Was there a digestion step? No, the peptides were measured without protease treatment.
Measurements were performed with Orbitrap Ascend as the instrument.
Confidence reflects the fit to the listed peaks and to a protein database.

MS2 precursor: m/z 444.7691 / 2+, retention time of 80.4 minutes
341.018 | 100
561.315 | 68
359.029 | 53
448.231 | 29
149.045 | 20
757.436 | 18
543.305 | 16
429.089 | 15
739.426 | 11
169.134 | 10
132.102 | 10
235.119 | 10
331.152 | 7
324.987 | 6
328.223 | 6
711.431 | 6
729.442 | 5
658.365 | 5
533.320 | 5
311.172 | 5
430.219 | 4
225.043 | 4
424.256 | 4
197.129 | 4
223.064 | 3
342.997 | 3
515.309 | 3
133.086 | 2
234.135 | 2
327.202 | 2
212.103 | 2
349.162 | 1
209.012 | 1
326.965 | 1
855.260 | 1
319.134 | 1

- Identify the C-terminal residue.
  Leucine or isoleucine, written L/I.

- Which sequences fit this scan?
  HPNVLPVL
Confidence: high, 99%
Runners-up: none close

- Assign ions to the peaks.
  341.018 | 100 [none]
561.315 | 68 [b5]
359.029 | 53 [none]
448.231 | 29 [b4]
149.045 | 20 [none]
757.436 | 18 [b7]
543.305 | 16 [b5-H2O]
429.089 | 15 [none]
739.426 | 11 [b7-H2O]
169.134 | 10 [PV-CO internal]
132.102 | 10 [y1]
235.119 | 10 [b2]
331.152 | 7 [b3-H2O]
324.987 | 6 [none]
328.223 | 6 [y3]
711.431 | 6 [none]
729.442 | 5 [a7]
658.365 | 5 [b6]
533.320 | 5 [a5]
311.172 | 5 [PNV internal]
430.219 | 4 [b4-H2O]
225.043 | 4 [none]
424.256 | 4 [PNVL internal]
197.129 | 4 [PV internal]
223.064 | 3 [none]
342.997 | 3 [none]
515.309 | 3 [none]
133.086 | 2 [none]
234.135 | 2 [none]
327.202 | 2 [NVL internal]
212.103 | 2 [PN internal]
349.162 | 1 [b3]
209.012 | 1 [none]
326.965 | 1 [none]
855.260 | 1 [none]
319.134 | 1 [none]

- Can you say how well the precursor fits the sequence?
  The calculated m/z comes out at 444.7687, for an error of +0.9 ppm.

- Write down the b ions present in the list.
  b2, b3, b4, b5, b6 and b7.

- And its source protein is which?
  Interleukin-1 receptor-associated kinase-like 2 (IRAK2, O43187), residues 266 to 273; it is shared, with other genes numbering 1.

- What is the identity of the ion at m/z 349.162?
  m/z 349.162: b3, the first 3 residues (HPN), charge 1+.